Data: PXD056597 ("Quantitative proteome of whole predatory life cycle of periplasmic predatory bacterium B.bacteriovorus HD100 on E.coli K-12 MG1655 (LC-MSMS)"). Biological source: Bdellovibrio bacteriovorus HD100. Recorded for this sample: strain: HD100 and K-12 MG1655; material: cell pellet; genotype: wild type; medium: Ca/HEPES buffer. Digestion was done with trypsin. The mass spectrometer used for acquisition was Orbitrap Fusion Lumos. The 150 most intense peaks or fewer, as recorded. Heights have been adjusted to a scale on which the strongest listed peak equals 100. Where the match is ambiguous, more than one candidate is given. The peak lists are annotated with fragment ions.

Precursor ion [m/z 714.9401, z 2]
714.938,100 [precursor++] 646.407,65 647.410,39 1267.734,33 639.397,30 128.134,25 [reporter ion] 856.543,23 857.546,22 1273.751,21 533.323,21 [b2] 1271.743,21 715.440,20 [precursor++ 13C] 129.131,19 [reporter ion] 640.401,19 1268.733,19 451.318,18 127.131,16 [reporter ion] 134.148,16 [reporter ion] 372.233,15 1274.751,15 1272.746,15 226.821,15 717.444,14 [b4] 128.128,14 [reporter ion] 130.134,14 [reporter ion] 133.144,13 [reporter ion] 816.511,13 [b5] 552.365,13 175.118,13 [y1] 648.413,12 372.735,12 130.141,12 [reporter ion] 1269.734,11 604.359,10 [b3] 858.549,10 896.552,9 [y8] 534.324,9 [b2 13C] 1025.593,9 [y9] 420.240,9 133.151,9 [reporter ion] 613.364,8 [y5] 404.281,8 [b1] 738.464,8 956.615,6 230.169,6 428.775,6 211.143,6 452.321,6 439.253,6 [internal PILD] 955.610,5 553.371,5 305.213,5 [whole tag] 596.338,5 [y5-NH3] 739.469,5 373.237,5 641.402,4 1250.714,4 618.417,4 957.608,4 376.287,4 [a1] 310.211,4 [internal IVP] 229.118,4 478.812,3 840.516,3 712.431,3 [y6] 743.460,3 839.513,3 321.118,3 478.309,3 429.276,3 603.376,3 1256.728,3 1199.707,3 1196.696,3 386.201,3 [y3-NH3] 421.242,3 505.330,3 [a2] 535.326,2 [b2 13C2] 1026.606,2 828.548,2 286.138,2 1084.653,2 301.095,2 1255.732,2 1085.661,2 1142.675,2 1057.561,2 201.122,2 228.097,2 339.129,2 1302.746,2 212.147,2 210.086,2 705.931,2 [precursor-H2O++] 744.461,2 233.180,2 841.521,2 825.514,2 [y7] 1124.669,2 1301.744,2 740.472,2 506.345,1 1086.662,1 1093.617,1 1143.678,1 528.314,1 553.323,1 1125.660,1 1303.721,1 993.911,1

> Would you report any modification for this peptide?
Yes, report a TMTpro tag on the N-terminus.

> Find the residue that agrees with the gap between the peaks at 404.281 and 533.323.
Measured gap 129.042 versus residue mass 129.043: a match to glutamate (E).

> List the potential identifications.
1) (+304.21)-VEAIVPILDR, very high, 99%

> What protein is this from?
Polyphosphate kinase (ppk, Q6MP55), residues 650 to 659.

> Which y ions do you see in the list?
y1, y5, y6, y7, y8 and y9.

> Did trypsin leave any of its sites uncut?
None.